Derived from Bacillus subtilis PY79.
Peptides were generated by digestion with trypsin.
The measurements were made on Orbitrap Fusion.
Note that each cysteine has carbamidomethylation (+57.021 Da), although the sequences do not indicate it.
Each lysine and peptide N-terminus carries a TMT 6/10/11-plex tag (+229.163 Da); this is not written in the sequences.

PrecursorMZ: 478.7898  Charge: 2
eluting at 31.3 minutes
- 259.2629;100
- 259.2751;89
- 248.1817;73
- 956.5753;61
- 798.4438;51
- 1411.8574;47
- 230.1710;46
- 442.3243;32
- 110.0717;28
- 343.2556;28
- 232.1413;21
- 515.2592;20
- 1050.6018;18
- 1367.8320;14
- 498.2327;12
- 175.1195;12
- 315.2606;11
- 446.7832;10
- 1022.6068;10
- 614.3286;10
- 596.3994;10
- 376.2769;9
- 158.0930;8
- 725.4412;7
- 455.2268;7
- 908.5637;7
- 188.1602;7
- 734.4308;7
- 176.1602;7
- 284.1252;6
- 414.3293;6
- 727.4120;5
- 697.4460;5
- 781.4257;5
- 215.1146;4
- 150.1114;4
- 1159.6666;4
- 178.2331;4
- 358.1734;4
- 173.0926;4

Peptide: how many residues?
Peptide length = 7 residues.

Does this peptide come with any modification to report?
Negative.

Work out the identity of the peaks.
- 158.0930: y1-NH3
- 175.1195: y1
- 215.1146: y2-NH3
- 230.1710: intact tag
- 232.1413: y2
- 284.1252: int. PGE
- 315.2606: a1
- 343.2556: b1
- 414.3293: a2
- 442.3243: b2
- 498.2327: y5-NH3
- 515.2592: y5
- 596.3994: b4
- 614.3286: y6
- 697.4460: a5
- 725.4412: b5
- 956.5753: precursor

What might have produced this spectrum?
LVPGEGR (99%)

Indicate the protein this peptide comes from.
Small ribosomal subunit protein uS9 (rpsI, P21470), residues 21 to 27.